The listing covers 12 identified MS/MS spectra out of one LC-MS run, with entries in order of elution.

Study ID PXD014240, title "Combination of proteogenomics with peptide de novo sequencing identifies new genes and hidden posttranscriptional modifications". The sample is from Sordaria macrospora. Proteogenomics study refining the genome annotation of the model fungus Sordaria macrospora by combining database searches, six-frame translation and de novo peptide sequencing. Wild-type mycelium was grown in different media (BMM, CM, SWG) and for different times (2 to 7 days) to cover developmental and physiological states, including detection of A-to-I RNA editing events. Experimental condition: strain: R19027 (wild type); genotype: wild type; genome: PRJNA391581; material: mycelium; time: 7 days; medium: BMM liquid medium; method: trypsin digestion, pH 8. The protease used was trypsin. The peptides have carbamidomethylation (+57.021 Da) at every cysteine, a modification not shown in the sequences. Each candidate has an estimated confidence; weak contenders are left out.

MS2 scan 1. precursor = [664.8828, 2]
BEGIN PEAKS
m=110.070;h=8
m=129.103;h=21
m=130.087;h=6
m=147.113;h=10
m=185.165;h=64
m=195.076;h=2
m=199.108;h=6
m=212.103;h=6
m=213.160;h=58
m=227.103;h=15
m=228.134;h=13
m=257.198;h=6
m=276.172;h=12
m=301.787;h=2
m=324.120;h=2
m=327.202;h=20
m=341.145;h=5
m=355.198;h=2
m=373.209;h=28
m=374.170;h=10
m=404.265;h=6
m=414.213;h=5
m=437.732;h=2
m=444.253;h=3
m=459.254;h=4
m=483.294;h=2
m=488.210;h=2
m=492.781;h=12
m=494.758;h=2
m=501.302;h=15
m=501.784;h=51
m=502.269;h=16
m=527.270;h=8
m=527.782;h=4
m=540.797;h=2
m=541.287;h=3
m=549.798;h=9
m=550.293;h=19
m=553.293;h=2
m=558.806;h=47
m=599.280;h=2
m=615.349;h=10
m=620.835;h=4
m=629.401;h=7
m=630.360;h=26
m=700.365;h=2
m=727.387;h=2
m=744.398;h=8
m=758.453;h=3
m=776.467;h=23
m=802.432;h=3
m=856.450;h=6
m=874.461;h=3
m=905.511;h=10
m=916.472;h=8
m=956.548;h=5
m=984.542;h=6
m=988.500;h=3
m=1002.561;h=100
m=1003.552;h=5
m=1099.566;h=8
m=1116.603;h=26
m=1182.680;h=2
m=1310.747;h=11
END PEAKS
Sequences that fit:
* VLNPEFKKPEK 0.99
Mods: none
Elemental formula: C62H101N15O17
Bond coverage: 9 of 10
Organism: Sordaria macrospora
Measured neutral mass: 1327.751 Da
Peak labels:
147.11 → y1
373.21 → y3
501.30 → y4
629.40 → y5
776.47 → y6
905.51 → y7
1002.56 → y8
501.78 → y8^2+
1116.60 → y9
558.81 → y9^2+
615.35 → y10^2+
213.16 → b2
327.20 → b3
553.29 → b5
700.37 → b6
956.55 → b8
129.10 → y1-H2O
130.09 → y1-NH3
355.20 → y3-H2O
483.29 → y4-H2O
758.45 → y6-H2O
444.25 → y7-H2O^2+
984.54 → y8-H2O
492.78 → y8-H2O^2+
1099.57 → y9-NH3
549.80 → y9-H2O^2+
550.29 → y9-NH3^2+
185.17 → a2
199.11 → int. PE-CO
212.10 → int. NP
227.10 → int. PE
228.13 → int. LN
257.20 → int. KK
276.17 → int. FK
341.15 → int. NPE
374.17 → int. PEF
404.27 → int. FKK
488.21 → int. NPEF
502.27 → int. PEFK
630.36 → int. PEFKK
Apparently also in the isolation window: IYHNIETPSQK [z=2] - b3 414.21, y4 459.25, y7 802.43, y8 916.47

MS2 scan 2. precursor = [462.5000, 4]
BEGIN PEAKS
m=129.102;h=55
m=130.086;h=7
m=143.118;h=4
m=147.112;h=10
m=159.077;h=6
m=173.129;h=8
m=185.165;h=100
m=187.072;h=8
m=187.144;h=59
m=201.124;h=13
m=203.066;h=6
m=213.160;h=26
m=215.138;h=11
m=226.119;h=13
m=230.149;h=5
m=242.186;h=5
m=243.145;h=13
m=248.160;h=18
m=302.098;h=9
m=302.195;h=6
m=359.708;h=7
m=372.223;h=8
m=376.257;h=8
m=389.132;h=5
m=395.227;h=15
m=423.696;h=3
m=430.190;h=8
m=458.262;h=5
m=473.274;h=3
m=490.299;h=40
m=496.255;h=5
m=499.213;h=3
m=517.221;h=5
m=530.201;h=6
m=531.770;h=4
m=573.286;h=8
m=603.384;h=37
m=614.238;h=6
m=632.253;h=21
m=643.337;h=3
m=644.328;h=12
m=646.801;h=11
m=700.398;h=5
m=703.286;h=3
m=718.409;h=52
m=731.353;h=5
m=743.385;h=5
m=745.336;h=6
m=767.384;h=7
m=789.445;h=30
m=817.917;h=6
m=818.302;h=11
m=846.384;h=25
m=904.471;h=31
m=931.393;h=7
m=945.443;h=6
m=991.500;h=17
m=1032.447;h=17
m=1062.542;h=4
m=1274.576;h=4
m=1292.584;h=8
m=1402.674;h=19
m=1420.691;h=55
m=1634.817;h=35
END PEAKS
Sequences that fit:
* ITVDDLKAMFKHSVDK 0.90
Mods: none
Elemental formula: C82H135N21O25S
Bond coverage: 5 of 15
Organism: Sordaria macrospora
Measured neutral mass: 1845.971 Da
Peak labels:
147.11 → y1
991.50 → y8
496.26 → y8^2+
1062.54 → y9
531.77 → y9^2+
767.38 → y13^2+
215.14 → b2
129.10 → y1-H2O
130.09 → y1-NH3
187.14 → a2

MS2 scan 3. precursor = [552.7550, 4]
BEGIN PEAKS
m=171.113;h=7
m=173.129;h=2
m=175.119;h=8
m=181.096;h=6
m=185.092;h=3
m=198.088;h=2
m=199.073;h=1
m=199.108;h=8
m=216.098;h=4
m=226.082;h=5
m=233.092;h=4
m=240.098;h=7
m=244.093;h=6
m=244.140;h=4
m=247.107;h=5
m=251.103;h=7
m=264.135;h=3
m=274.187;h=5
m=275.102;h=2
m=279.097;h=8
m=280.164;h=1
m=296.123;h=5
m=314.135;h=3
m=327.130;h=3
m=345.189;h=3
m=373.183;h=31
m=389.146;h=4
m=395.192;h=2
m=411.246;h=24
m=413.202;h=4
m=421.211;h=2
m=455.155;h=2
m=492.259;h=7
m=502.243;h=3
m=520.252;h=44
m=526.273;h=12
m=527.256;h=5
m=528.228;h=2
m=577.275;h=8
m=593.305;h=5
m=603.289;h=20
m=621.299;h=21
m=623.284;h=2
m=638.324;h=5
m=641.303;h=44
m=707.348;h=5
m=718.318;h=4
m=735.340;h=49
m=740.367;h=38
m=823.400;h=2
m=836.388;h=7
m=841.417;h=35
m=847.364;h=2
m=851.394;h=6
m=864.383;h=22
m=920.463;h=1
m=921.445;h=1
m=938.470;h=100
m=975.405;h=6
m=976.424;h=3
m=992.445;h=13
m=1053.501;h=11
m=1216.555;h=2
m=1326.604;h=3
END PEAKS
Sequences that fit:
* RSEFTNEQYDPTVDDHVR 0.99
Mods: none
Elemental formula: C93H138N28O35
Bond coverage: 16 of 17
Organism: Sordaria macrospora
Measured neutral mass: 2206.991 Da
Peak labels:
175.12 → y1
274.19 → y2
411.25 → y3
526.27 → y4
641.30 → y5
740.37 → y6
841.42 → y7
421.21 → y7^2+
938.47 → y8
1053.50 → y9
527.26 → y9^2+
1216.56 → y10
244.14 → b2
373.18 → b3
520.25 → b4
621.30 → b5
735.34 → b6
864.38 → b7
992.45 → b8
623.28 → y5-H2O
823.40 → y7-H2O
920.46 → y8-H2O
921.45 → y8-NH3
1326.60 → y11-H2O
502.24 → b4-H2O
603.29 → b5-H2O
718.32 → b6-NH3
847.36 → b7-NH3
345.19 → a3
492.26 → a4
593.31 → a5
707.35 → a6
836.39 → a7
171.11 → int. PT-CO
181.10 → int. PT-H2O
198.09 → int. TN-H2O
199.11 → int. PT
216.10 → int. TN
226.08 → int. NE-H2O
244.09 → int. NE
251.10 → int. YD-CO
279.10 → int. YD
296.12 → int. DPT-H2O
314.14 → int. DPT
413.20 → int. DPTV
528.23 → int. PTVDD

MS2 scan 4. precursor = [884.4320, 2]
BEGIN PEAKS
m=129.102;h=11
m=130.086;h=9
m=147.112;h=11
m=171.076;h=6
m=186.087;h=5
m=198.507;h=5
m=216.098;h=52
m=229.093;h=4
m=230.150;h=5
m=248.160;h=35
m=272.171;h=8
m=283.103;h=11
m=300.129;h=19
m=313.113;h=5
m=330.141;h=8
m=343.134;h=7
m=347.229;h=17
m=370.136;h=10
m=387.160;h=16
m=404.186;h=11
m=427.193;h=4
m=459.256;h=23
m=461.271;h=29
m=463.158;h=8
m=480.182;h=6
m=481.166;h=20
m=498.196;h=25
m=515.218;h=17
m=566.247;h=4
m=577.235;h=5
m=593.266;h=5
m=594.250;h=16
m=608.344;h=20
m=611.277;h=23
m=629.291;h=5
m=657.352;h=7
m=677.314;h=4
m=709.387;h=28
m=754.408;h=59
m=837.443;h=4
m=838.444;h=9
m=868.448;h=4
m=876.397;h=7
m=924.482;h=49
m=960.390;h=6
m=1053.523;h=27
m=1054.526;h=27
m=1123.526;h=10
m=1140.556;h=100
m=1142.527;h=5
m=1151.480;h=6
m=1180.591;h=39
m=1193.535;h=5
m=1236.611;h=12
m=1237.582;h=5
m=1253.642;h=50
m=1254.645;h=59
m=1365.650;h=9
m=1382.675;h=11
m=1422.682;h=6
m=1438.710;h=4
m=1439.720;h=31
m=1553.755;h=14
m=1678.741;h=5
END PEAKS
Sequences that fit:
* TNNGQLSESQTFNVTK 0.99
Mods: none
Elemental formula: C73H118N22O29
Bond coverage: 14 of 15
Organism: Sordaria macrospora
Measured neutral mass: 1766.849 Da
Peak labels:
147.11 → y1
248.16 → y2
347.23 → y3
461.27 → y4
608.34 → y5
709.39 → y6
837.44 → y7
924.48 → y8
1053.52 → y9
1140.56 → y10
1253.64 → y11
1438.71 → y13
216.10 → b2
330.14 → b3
387.16 → b4
515.22 → b5
129.10 → y1-H2O
130.09 → y1-NH3
230.15 → y2-H2O
1123.53 → y10-NH3
1236.61 → y11-NH3
313.11 → b3-NH3
370.14 → b4-NH3
498.20 → b5-NH3
611.28 → b6-NH3
1142.53 → b11-H2O
186.09 → int. GQ
229.09 → int. NN
300.13 → int. NGQ
1054.53 → y9 M+1
1254.65 → y11 M+1

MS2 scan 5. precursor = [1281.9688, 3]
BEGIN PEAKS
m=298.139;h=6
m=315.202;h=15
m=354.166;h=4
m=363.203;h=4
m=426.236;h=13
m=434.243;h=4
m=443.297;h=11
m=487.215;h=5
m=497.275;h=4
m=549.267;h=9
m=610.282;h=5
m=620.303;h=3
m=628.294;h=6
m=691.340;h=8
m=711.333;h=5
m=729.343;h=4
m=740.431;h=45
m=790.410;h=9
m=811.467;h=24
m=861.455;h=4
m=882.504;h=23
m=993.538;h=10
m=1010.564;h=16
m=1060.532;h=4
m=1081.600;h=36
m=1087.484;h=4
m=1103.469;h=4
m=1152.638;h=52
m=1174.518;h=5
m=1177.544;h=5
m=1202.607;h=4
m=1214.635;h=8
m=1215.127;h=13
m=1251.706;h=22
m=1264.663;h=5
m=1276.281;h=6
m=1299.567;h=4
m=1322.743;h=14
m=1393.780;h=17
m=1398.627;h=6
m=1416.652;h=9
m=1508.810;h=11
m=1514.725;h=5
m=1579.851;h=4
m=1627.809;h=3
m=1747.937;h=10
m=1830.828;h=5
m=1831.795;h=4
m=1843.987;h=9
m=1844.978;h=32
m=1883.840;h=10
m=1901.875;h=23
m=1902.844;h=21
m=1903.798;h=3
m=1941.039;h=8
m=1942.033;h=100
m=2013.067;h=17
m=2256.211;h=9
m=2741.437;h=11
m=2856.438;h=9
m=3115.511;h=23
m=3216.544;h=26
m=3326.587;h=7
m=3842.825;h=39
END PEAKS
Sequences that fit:
* EIEQQTSGDDTLVGDKDAPPPAADAAVAAQAAPAEKPAK 0.99
Mods: none
Elemental formula: C163H263N45O62
Bond coverage: 22 of 38
Organism: Sordaria macrospora
Measured neutral mass: 3842.885 Da
Peak labels:
315.20 → y3
443.30 → y4
740.43 → y7
811.47 → y8
882.50 → y9
1010.56 → y10
1081.60 → y11
1152.64 → y12
1251.71 → y13
1322.74 → y14
1393.78 → y15
1508.81 → y16
1579.85 → y17
1747.94 → y19
1844.98 → y20
1942.03 → y21
2013.07 → y22
2256.21 → y24
1214.64 → y26^2+
2741.44 → y29
628.29 → b5
729.34 → b6
1416.65 → b13
1902.84 → b18
993.54 → y10-NH3
497.28 → y10-NH3^2+
354.17 → b3-H2O
610.28 → b5-H2O
711.33 → b6-H2O
1299.57 → b12-H2O
1398.63 → b13-H2O
1276.28 → prec-NH3^3+
298.14 → int. PAE
363.20 → int. APPP
426.24 → int. PAEK
434.24 → int. PPPAA
487.22 → int. EQQT
549.27 → int. PPPAAD
1215.13 → y26^2+ M+1

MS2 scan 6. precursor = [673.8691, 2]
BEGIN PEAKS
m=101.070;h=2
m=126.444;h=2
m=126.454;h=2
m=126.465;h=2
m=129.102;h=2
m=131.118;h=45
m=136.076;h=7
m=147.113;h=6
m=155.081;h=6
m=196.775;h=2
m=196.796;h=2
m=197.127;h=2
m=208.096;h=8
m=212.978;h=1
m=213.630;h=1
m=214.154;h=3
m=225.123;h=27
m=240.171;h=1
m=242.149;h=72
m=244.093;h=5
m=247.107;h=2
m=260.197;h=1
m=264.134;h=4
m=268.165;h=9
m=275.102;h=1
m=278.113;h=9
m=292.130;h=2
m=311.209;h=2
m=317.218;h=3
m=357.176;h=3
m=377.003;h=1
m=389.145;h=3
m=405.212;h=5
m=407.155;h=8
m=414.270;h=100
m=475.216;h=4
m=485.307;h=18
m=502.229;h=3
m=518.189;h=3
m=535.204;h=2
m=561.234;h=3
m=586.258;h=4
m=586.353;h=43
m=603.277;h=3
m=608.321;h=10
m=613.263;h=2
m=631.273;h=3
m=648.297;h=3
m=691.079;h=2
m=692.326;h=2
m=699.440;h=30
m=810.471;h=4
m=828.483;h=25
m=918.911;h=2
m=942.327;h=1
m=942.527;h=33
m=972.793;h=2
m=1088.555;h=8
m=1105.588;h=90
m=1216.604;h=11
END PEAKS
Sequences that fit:
* LQYNEITAPGIK 0.99
Mods: none
Elemental formula: C61H99N15O19
Bond coverage: 10 of 11
Organism: Sordaria macrospora
Measured neutral mass: 1345.724 Da
Peak labels:
147.11 → y1
260.20 → y2
317.22 → y3
414.27 → y4
485.31 → y5
586.35 → y6
699.44 → y7
828.48 → y8
942.53 → y9
1105.59 → y10
242.15 → b2
405.21 → b3
648.30 → b5
129.10 → y1-H2O
810.47 → y8-H2O
1088.56 → y10-NH3
608.32 → y11-H2O^2+
225.12 → b2-NH3
502.23 → b4-NH3
631.27 → b5-NH3
214.15 → a2
155.08 → int. PG
244.09 → int. NE
264.13 → int. QY-CO
268.17 → int. PGI
278.11 → int. YN
292.13 → int. QY
357.18 → int. NEI
389.15 → int. YNE-H2O
407.16 → int. YNE
101.07 → immonium Q
136.08 → immonium Y

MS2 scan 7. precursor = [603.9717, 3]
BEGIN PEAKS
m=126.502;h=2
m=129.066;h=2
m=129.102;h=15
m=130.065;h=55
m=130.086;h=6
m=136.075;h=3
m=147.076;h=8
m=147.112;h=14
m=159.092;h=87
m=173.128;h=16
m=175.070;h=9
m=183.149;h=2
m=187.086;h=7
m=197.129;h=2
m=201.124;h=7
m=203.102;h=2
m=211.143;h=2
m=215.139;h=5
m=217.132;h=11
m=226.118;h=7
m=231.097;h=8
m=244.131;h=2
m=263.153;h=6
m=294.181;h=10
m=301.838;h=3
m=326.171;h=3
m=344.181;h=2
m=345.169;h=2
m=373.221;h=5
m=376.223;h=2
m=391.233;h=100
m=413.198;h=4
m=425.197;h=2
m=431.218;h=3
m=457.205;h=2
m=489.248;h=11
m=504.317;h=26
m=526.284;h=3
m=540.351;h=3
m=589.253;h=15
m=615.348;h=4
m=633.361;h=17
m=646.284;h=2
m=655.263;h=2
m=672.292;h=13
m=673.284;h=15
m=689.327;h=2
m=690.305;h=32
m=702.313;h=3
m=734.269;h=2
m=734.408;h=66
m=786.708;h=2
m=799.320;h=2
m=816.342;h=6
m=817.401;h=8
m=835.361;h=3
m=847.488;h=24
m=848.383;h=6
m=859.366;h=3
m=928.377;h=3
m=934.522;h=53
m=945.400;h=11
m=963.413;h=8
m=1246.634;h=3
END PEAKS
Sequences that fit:
* SSDKGNTWSITELPFK 0.99
Mods: none
Elemental formula: C81H124N20O27
Bond coverage: 11 of 15
Organism: Sordaria macrospora
Measured neutral mass: 1808.893 Da
Peak labels:
147.11 → y1
294.18 → y2
391.23 → y3
504.32 → y4
633.36 → y5
734.41 → y6
847.49 → y7
934.52 → y8
175.07 → b2
589.25 → b6
690.31 → b7
963.41 → b9
129.10 → y1-H2O
130.09 → y1-NH3
373.22 → y3-H2O
615.35 → y5-H2O
457.21 → b5-H2O
672.29 → b7-H2O
673.28 → b7-NH3
945.40 → b9-H2O
147.08 → a2
173.13 → int. SI-CO
183.15 → int. LP-CO
197.13 → int. IT-H2O
201.12 → int. SI
203.10 → int. TE-CO
211.14 → int. LP
215.14 → int. IT
231.10 → int. TE
244.13 → int. DK
326.17 → int. ITE-H2O
344.18 → int. ITE
159.09 → immonium W

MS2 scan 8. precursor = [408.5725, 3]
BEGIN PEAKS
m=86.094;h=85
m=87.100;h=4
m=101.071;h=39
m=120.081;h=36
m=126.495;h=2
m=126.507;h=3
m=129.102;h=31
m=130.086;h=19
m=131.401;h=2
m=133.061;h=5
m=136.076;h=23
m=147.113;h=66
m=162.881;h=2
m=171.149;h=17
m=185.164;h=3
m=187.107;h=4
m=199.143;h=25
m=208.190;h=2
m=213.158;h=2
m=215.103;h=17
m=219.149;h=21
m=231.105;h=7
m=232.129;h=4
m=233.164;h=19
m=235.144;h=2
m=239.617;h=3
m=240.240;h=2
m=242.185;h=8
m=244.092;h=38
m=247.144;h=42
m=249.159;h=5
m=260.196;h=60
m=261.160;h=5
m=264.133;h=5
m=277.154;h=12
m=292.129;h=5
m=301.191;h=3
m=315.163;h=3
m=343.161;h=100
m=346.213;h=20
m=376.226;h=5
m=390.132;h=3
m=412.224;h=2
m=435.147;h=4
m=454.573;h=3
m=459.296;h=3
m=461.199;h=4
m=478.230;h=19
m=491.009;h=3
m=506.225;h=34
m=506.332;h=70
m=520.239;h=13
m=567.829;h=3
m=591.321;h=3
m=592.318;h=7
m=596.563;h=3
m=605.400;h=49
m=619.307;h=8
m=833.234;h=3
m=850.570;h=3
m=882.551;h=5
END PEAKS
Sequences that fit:
* VDQYLVVFLK 0.99
Mods: none
Elemental formula: C60H94N12O15
Bond coverage: 7 of 9
Organism: Sordaria macrospora
Measured neutral mass: 1222.696 Da
Peak labels:
147.11 → y1
260.20 → y2
506.33 → y4
605.40 → y5
215.10 → b2
343.16 → b3
506.23 → b4
619.31 → b5
129.10 → y1-H2O
130.09 → y1-NH3
242.19 → y2-H2O
187.11 → a2
315.16 → a3
478.23 → a4
171.15 → int. VV-CO
185.16 → int. LV-CO
199.14 → int. VV
213.16 → int. LV
219.15 → int. VF-CO
233.16 → int. FL-CO
244.09 → int. DQ
247.14 → int. VF
249.16 → int. YL-CO
261.16 → int. FL
264.13 → int. QY-CO
277.15 → int. YL
292.13 → int. QY
346.21 → int. VVF
459.30 → int. LVVF
520.24 → int. DQYL
101.07 → immonium Q
120.08 → immonium F
136.08 → immonium Y

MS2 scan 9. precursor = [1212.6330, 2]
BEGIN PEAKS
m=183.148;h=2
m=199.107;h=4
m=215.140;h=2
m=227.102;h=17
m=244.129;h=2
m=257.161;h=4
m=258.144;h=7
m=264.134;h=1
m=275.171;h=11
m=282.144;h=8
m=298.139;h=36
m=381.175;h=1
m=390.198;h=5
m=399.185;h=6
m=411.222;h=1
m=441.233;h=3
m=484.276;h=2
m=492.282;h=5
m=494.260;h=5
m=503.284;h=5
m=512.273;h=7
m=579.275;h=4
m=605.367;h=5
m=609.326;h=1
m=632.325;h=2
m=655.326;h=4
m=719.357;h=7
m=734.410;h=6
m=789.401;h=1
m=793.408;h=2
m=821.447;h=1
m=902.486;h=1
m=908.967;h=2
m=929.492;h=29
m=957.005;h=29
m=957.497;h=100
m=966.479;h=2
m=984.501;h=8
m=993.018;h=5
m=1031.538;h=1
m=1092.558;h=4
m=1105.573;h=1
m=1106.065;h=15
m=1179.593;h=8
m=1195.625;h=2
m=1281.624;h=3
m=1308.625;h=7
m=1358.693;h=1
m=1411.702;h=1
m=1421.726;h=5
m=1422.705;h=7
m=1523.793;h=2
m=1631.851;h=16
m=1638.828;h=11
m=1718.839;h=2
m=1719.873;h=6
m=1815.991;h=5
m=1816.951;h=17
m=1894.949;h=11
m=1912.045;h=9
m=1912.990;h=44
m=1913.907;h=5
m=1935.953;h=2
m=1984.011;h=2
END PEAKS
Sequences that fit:
* ITPEAPPSPILESYPLSELDQK 0.99
Mods: none
Elemental formula: C110H174N24O37
Bond coverage: 15 of 21
Organism: Sordaria macrospora
Measured neutral mass: 2423.251 Da
Peak labels:
275.17 → y2
390.20 → y3
503.28 → y4
632.33 → y5
719.36 → y6
929.49 → y8
1092.56 → y9
1179.59 → y10
1308.63 → y11
1421.73 → y12
1631.85 → y14
1912.99 → y17
957.01 → y17^2+
1984.01 → y18
1105.57 → y20^2+
215.14 → b2
441.23 → b4
512.27 → b5
609.33 → b6
793.41 → b8
257.16 → y2-H2O
258.14 → y2-NH3
1894.95 → y17-H2O
494.26 → b5-H2O
484.28 → a5
199.11 → int. TP
227.10 → int. PE
264.13 → int. PPS-H2O
282.14 → int. PPS
298.14 → int. PEA
399.19 → int. TPEA
492.28 → int. PPSPI
579.28 → int. PEAPPS
605.37 → int. PPSPIL
655.33 → int. PLSELD

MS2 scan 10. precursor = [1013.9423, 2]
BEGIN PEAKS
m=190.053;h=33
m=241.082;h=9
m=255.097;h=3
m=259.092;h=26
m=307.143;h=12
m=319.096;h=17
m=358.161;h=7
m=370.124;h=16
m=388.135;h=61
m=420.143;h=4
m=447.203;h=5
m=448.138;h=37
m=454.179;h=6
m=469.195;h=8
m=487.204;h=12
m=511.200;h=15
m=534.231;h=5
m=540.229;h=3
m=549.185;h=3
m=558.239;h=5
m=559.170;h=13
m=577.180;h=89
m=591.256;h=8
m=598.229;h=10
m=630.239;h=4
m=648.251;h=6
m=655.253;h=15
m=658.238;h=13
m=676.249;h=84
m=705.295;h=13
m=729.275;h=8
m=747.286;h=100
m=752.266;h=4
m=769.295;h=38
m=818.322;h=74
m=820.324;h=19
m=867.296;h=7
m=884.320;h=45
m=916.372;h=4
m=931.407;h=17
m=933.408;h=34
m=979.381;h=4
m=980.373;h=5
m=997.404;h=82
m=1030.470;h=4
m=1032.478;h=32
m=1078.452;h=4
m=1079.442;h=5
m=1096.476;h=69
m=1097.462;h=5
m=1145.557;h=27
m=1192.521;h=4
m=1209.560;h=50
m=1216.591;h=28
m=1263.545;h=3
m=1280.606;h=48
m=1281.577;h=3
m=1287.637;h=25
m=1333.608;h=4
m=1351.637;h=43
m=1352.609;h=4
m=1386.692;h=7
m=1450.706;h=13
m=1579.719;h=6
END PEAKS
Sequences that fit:
* [Acetyl]-M[Oxidation]EEEVAALVIDNGSGM[Oxidation]CK 0.99
Mods: acetylation on the N-terminus, oxidation on M1 and oxidation on M16
Elemental formula: C81H135N21O33S3
Bond coverage: 16 of 17
Organism: Sordaria macrospora
Measured neutral mass: 2025.870 Da
Peak labels:
307.14 → y2
454.18 → y3
511.20 → y4
598.23 → y5
655.25 → y6
769.30 → y7
884.32 → y8
997.40 → y9
1096.48 → y10
1209.56 → y11
1280.61 → y12
1351.64 → y13
1450.71 → y14
190.05 → b1
319.10 → b2
448.14 → b3
577.18 → b4
676.25 → b5
747.29 → b6
818.32 → b7
931.41 → b8
1030.47 → b9
447.20 → y4-CH4SO
534.23 → y5-CH4SO
591.26 → y6-CH4SO
705.30 → y7-CH4SO
752.27 → y7-NH3
820.32 → y8-CH4SO
867.30 → y8-NH3
933.41 → y9-CH4SO
980.37 → y9-NH3
1032.48 → y10-CH4SO
1079.44 → y10-NH3
540.23 → y10-NH3^2+
1145.56 → y11-CH4SO
1216.59 → y12-CH4SO
1287.64 → y13-CH4SO
255.10 → b2-CH4SO
559.17 → b4-H2O
658.24 → b5-H2O
729.28 → b6-H2O
420.14 → a3
549.19 → a4
648.25 → a5
241.08 → int. EE-H2O
259.09 → int. EE
358.16 → int. EEV
370.12 → int. EEE-H2O
388.14 → int. EEE
487.20 → int. EEEV

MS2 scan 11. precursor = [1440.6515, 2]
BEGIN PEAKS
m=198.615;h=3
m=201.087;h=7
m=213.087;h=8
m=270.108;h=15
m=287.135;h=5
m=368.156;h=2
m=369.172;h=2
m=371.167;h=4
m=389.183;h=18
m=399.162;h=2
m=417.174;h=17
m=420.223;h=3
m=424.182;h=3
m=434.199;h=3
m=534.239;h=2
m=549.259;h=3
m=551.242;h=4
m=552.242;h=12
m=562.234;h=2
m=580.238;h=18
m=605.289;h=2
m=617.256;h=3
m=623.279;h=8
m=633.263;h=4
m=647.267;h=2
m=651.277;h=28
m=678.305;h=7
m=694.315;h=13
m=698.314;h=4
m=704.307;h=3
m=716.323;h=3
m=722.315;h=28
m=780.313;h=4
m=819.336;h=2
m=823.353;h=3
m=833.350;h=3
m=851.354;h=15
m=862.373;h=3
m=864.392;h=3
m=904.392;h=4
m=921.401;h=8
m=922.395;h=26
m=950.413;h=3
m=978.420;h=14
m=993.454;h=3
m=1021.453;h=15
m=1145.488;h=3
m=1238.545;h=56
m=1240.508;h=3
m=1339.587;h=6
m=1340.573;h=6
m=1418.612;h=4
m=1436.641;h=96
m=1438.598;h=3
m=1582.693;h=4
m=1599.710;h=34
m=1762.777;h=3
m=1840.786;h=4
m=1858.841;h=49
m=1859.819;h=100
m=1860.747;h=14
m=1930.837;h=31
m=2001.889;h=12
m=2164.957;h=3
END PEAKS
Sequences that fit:
* EAVPDGFYAAPYYPTPYGGWEESWK 0.99
Mods: none
Elemental formula: C139H178N28O40
Bond coverage: 16 of 24
Organism: Sordaria macrospora
Measured neutral mass: 2879.288 Da
Peak labels:
420.22 → y3
549.26 → y4
678.31 → y5
864.39 → y6
921.40 → y7
978.42 → y8
1238.55 → y10
1339.59 → y11
1436.64 → y12
1599.71 → y13
1762.78 → y14
1859.82 → y15
1930.84 → y16
2001.89 → y17
2164.96 → y18
201.09 → b2
716.32 → b7
950.41 → b9
1021.45 → b10
904.39 → y7-NH3
1418.61 → y12-H2O
1582.69 → y13-NH3
551.24 → b6-H2O
698.31 → b7-H2O
213.09 → int. PD
270.11 → int. PDG
368.16 → int. GFY
417.17 → int. PDGF
424.18 → int. PYY
580.24 → int. PDGFY
651.28 → int. PDGFYA

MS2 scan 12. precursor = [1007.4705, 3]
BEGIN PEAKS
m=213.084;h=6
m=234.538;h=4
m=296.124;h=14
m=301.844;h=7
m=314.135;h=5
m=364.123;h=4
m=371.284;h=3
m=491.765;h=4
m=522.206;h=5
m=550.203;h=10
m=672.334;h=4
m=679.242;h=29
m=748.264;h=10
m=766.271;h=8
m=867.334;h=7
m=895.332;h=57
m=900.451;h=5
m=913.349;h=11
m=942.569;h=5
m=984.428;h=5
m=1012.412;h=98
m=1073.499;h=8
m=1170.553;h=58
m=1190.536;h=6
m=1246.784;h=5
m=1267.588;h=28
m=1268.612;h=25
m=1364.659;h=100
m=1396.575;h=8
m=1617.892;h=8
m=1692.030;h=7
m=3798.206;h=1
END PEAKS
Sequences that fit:
* [Gln->pyro-Glu]-QHDWESFVPDTALFPPPPAFFTGYDR 0.90
Mods: cyclisation to pyroglutamate on the N-terminus
Elemental formula: C145H190N32O40
Bond coverage: 10 of 25
Organism: Sordaria macrospora
Measured neutral mass: 3019.390 Da
Peak labels:
1073.50 → y9
1170.55 → y10
1364.66 → y12
364.12 → b3
550.20 → b4
679.24 → b5
766.27 → b6
913.35 → b7
1012.41 → b8
1396.58 → b12
748.26 → b6-H2O
895.33 → b7-H2O
522.21 → a4
296.12 → int. PDT-H2O
314.14 → int. PDT